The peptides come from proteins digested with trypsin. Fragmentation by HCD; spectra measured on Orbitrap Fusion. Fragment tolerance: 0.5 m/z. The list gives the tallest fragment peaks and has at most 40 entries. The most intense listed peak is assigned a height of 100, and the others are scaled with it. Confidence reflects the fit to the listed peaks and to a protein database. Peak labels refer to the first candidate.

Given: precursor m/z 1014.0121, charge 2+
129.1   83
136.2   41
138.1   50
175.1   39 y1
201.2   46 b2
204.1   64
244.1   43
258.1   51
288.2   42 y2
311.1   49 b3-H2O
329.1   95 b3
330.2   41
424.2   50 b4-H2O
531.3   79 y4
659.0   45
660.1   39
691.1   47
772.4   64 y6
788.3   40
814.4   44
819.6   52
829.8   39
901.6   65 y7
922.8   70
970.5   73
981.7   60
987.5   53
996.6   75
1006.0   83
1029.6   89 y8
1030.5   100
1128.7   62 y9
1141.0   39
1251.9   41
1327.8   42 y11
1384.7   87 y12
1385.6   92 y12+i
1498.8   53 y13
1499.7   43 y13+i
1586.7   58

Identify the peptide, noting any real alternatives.
AEQLSNGAQVQELQNELR
Confidence: 99%

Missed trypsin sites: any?
Missed sites: 0.